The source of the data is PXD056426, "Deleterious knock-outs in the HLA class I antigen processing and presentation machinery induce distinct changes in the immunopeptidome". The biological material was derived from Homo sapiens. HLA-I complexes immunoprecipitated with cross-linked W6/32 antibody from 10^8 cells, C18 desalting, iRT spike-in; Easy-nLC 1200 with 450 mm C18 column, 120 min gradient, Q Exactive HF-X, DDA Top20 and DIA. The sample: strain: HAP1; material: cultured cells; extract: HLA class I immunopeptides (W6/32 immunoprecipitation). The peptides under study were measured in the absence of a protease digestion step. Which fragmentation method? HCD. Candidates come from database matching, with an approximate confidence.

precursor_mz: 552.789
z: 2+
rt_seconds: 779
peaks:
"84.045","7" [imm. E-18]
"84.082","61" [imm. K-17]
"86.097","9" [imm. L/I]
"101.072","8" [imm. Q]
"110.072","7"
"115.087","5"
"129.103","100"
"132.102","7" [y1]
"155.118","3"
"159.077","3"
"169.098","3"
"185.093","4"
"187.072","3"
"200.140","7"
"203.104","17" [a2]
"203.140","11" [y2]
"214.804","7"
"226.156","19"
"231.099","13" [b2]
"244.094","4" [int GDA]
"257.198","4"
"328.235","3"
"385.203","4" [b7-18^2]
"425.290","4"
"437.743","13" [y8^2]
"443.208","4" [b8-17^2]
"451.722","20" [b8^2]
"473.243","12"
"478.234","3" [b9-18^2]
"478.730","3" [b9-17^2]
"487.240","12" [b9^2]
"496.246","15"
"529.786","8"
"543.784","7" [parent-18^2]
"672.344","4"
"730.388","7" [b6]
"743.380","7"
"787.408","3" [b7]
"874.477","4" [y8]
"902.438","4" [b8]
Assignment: TEQRSKGDAL
Posterior probability: 99%
Molecular formula: C44H77N15O18
Backbone bonds with an ion: 5 of 9
From protein: BAR/IMD domain-containing adapter protein 2 (BAIAP2, Q9UQB8)
Order taken from the database: T1-E2, Q3-K6